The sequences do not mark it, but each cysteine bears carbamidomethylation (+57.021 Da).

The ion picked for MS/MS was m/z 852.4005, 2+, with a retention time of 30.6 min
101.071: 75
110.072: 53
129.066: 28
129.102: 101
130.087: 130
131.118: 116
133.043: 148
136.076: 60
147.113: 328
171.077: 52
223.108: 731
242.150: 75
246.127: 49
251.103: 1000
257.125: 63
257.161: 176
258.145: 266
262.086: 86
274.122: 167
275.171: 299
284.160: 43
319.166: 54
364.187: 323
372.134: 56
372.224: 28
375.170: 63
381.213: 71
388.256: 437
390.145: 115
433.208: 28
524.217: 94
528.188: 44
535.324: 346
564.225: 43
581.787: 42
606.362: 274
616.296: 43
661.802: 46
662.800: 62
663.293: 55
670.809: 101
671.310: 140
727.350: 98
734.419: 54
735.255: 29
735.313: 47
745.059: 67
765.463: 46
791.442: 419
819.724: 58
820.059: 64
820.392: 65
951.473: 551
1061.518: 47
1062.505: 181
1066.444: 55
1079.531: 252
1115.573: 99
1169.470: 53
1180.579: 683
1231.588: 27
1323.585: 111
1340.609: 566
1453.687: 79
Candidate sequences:
- SYICTQCGQAFIQK: 0.99
Modifications: only the fixed ones
Formula: C73H114N20O23S2
Theoretical neutral mass: 1702.7807 Da
Precursor mass error: +3.4 ppm
From protein: Zinc finger protein 81 (ZNF81, P51508)
Position in protein: 441-454
Annotation:
101.071: 75 imm Q
110.072: 53 ?
129.066: 28 ?
129.102: 101 y1-H2O
130.087: 130 y1-NH3
131.118: 116 ?
133.043: 148 imm C(cam)
136.076: 60 imm Y
147.113: 328 y1
171.077: 52 ?
223.108: 731 a2
242.150: 75 int. IQ
246.127: 49 int. IC-CO
251.103: 1000 b2
257.125: 63 int. GQA
257.161: 176 y2-H2O
258.145: 266 y2-NH3
262.086: 86 int. CT
274.122: 167 int. IC
275.171: 299 y2
284.160: 43 ?
319.166: 54 ?
364.187: 323 b3
372.134: 56 int. CTQ-H2O
372.224: 28 ?
375.170: 63 int. ICT
381.213: 71 ?
388.256: 437 y3
390.145: 115 int. CTQ
433.208: 28 ?
524.217: 94 b4
528.188: 44 ?
535.324: 346 y4
564.225: 43 ?
581.787: 42 y10-H2O²⁺
606.362: 274 y5
616.296: 43 ?
661.802: 46 y11-H2O²⁺
662.800: 62 ?
663.293: 55 ?
670.809: 101 y11²⁺
671.310: 140 y11²⁺+i
727.350: 98 y12²⁺
734.419: 54 y6
735.255: 29 ?
735.313: 47 b6-H2O
745.059: 67 ?
765.463: 46 ?
791.442: 419 y7
819.724: 58 ?
820.059: 64 ?
820.392: 65 ?
951.473: 551 y8
1061.518: 47 ?
1062.505: 181 y9-NH3
1066.444: 55 ?
1079.531: 252 y9
1115.573: 99 ?
1169.470: 53 b10
1180.579: 683 y10
1231.588: 27 ?
1323.585: 111 y11-NH3
1340.609: 566 y11
1453.687: 79 y12

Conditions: The sample was prepared from Homo sapiens. Sample conditions: strain: U2OS; material: cells; method: Q Exactive HF; fraction: F5. Cleavage enzyme: trypsin. The peptide ions were fragmented by HCD.